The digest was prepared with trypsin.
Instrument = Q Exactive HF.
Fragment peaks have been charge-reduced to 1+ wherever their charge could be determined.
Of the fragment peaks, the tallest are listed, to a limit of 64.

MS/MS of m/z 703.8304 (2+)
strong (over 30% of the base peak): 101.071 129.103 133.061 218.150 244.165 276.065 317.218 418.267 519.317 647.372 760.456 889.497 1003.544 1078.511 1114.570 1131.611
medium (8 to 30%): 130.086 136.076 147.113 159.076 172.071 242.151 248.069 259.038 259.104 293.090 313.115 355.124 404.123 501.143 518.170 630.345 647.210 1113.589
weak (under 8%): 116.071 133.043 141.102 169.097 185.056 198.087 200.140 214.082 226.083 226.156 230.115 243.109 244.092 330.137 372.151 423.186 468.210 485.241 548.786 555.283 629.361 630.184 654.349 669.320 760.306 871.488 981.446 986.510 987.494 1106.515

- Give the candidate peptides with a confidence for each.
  {"DC(+57.02)QNELQTTVAK": "confident"}

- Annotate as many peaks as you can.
  - 101.071: Q immonium
- 129.103: y1-H2O
- 130.086: y1-NH3
- 133.043: C(cam) immonium
- 147.113: y1
- 200.140: y2-H2O
- 218.150: y2
- 226.083: int. NE-H2O
- 230.115: int. QT
- 242.151: int. LQ
- 243.109: int. QN
- 244.092: int. NE
- 248.069: a2
- 276.065: b2
- 317.218: y3
- 372.151: int. QNE
- 404.123: b3
- 418.267: y4
- 501.143: b4-NH3
- 518.170: b4
- 519.317: y5
- 629.361: y6-H2O
- 630.184: b5-NH3
- 630.345: y6-NH3
- 647.210: b5
- 647.372: y6
- 760.456: y7
- 871.488: y8-H2O
- 889.497: y8
- 986.510: y9-NH3
- 1003.544: y9
- 1113.589: y10-H2O
- 1114.570: y10-NH3
- 1131.611: y10

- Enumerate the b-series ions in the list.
  b2, b3, b4 and b5.

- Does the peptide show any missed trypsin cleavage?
  None were missed.